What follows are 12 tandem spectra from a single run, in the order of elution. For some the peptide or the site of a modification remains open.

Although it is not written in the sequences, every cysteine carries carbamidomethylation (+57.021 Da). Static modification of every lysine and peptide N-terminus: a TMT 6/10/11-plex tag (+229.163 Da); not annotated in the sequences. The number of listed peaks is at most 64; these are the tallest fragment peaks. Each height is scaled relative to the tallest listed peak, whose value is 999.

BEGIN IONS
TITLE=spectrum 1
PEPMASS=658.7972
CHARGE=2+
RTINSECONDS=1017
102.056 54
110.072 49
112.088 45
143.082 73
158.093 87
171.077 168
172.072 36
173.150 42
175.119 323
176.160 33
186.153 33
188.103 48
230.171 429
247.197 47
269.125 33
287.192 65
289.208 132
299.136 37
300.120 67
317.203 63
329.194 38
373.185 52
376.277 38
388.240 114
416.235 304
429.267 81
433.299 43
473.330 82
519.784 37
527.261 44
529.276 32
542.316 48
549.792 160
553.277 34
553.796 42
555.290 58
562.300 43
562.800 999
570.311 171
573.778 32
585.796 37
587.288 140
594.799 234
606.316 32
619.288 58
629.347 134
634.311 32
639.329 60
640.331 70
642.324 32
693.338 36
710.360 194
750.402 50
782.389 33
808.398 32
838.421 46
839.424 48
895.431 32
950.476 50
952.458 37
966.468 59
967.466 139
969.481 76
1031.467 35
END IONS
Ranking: unknown

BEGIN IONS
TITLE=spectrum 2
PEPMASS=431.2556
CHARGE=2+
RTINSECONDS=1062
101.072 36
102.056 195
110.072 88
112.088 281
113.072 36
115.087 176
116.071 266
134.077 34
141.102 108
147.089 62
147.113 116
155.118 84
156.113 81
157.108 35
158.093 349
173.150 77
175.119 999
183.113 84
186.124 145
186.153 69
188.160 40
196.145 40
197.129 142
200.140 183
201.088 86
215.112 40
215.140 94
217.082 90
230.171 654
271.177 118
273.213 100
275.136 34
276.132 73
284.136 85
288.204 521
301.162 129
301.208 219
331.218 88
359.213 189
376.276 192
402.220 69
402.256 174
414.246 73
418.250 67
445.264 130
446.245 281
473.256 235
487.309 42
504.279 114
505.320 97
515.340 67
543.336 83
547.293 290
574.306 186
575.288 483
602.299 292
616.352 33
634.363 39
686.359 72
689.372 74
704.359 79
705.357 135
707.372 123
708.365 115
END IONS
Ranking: no reliable match

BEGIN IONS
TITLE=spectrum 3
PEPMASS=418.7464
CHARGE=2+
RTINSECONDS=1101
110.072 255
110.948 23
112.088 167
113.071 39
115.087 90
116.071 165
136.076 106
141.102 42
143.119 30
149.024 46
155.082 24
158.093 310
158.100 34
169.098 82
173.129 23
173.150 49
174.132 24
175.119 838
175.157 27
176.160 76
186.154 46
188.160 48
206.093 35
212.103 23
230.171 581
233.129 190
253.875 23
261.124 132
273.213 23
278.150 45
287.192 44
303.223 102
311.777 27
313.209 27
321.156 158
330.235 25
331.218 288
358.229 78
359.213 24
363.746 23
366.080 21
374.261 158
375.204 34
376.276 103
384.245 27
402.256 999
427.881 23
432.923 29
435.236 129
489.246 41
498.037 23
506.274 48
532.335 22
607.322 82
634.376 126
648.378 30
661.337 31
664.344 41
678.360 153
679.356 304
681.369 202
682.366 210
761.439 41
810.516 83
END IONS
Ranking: none found

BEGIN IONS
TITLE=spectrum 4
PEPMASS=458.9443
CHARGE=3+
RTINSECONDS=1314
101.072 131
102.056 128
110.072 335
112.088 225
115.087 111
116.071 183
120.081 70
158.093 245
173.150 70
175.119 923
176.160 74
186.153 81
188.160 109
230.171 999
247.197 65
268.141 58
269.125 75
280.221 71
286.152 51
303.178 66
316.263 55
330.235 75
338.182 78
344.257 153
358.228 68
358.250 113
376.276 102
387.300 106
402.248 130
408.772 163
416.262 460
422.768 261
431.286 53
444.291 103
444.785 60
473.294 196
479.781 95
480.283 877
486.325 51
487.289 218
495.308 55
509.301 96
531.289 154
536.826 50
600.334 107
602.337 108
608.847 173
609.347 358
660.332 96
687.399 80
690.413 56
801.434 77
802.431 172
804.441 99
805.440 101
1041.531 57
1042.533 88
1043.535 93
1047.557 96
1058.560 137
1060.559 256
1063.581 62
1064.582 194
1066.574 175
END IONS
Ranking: {"QKEDLQR": 0.95}
Elemental formula: C53[13C]8H105N15[15N]2O18
Explained intensity: 49%
Ion assignments: [(230.171, "tag ion"), (175.119, "y1"), (480.283, "b4(2+)"), (416.262, "y3"), (422.768, "b3(2+)"), (158.093, "y1-NH3"), (112.088, "imm R-NH3"), (531.289, "y4"), (101.072, "imm Q"), (102.056, "imm E"), (358.250, "b2(2+)"), (602.337, "int(KED)"), (660.332, "y5"), (509.301, "y6(2+)"), (330.235, "a1"), (358.228, "b1"), (303.178, "y2"), (286.152, "y2-NH3"), (536.826, "b5(2+)")]

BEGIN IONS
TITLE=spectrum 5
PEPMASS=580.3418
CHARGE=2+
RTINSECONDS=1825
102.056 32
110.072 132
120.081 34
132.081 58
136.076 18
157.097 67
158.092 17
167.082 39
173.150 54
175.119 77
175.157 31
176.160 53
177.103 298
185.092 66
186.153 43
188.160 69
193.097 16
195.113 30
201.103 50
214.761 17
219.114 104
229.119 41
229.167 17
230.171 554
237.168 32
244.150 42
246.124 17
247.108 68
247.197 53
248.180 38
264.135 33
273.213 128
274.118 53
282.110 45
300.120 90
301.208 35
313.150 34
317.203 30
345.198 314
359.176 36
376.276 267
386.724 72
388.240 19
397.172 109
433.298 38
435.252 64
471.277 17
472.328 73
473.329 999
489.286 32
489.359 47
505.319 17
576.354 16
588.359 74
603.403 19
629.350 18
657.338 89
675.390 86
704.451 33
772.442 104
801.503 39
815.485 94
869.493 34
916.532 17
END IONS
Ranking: unknown

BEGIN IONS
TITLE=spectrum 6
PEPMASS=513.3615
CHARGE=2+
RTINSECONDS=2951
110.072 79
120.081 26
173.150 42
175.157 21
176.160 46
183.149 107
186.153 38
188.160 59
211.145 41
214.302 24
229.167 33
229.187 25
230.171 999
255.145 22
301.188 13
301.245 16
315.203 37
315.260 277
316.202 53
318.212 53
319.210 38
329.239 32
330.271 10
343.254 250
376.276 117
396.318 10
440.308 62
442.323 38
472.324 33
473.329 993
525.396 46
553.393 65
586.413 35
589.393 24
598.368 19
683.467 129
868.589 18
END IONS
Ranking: no reliable match

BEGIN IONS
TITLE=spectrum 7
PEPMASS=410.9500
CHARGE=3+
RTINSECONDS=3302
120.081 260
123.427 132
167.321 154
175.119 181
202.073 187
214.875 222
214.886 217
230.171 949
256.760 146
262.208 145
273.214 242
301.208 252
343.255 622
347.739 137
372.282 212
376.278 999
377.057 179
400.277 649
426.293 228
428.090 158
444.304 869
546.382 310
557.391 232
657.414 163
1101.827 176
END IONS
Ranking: not identified

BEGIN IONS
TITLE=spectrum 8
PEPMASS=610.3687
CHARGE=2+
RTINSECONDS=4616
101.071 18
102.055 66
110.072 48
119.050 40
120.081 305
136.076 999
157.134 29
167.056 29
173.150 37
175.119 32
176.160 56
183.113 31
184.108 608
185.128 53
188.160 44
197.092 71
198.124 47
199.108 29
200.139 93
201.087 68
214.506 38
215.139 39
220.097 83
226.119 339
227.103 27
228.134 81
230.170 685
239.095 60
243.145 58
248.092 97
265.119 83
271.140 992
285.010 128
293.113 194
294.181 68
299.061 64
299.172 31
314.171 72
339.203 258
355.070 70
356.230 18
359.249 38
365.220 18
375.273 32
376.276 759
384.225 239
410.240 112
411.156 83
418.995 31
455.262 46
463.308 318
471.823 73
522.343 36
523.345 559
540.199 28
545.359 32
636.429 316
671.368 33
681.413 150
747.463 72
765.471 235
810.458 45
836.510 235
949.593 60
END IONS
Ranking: unassigned

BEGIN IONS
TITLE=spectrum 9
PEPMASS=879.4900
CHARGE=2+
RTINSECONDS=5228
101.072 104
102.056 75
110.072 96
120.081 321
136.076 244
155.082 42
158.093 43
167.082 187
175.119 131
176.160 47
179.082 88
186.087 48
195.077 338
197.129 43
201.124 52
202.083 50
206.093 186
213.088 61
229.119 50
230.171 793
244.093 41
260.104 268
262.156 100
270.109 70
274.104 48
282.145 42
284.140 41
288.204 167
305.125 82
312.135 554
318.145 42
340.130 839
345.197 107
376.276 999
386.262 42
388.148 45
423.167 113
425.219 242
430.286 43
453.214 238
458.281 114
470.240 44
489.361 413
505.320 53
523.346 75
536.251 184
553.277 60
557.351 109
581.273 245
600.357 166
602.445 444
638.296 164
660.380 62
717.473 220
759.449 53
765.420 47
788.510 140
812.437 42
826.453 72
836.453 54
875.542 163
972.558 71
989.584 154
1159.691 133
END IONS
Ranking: no reliable match

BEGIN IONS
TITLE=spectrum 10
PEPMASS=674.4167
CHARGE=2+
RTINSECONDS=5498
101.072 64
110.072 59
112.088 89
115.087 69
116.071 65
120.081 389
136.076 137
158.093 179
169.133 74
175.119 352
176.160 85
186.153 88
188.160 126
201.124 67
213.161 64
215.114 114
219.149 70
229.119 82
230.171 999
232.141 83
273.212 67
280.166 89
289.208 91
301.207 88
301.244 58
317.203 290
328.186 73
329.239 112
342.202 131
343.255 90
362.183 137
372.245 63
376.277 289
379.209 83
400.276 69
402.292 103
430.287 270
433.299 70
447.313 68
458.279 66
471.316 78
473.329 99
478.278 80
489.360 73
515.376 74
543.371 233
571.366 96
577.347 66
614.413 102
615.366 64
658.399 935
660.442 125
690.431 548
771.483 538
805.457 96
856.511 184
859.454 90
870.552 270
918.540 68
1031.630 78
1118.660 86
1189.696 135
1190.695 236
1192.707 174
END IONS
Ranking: {"SLLFELLQR": 0.65}
Ion assignments: [(230.171, "tag ion"), (120.081, "imm F"), (175.119, "y1"), (317.203, "b1"), (430.287, "b2"), (543.371, "b3"), (158.093, "y1-NH3"), (402.292, "a2"), (805.457, "y6"), (289.208, "a1"), (112.088, "imm R-NH3"), (1031.630, "y8"), (515.376, "a3"), (918.540, "y7"), (101.072, "imm Q")]

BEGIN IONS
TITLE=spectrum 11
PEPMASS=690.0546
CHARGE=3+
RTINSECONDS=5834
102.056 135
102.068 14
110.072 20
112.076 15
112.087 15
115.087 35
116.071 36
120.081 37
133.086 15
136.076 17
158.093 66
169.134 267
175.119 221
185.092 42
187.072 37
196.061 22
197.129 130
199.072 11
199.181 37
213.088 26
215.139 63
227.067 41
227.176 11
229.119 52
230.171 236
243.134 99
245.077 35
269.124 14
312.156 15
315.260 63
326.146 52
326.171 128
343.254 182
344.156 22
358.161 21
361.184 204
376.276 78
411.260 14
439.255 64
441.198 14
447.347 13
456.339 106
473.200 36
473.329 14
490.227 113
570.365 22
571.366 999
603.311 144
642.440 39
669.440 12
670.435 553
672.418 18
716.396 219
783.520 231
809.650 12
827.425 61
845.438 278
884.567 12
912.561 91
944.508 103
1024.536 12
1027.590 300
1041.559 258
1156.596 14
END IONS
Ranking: no confident match

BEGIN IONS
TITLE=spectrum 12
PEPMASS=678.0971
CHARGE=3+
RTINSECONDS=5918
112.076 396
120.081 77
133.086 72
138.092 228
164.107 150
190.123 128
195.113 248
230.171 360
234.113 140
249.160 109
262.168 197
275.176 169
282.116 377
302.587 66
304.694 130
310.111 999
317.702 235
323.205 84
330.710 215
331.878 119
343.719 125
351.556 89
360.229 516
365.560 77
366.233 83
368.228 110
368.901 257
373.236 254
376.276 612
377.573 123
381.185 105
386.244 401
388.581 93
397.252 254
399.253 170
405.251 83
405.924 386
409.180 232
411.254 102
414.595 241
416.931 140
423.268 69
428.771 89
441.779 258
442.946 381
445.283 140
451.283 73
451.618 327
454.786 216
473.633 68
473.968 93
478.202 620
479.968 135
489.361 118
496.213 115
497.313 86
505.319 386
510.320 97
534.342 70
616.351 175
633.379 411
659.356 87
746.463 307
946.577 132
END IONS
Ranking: unidentified

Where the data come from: The sample analysed here came from Mus musculus. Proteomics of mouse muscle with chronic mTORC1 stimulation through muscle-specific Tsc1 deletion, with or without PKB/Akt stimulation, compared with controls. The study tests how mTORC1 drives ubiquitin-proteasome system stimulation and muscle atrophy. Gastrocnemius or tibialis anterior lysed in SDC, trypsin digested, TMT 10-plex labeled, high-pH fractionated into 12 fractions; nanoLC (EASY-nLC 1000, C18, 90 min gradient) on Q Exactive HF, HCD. Experimental condition: material: skeletal muscle. Protease used: trypsin. Instrument used: Q Exactive HF.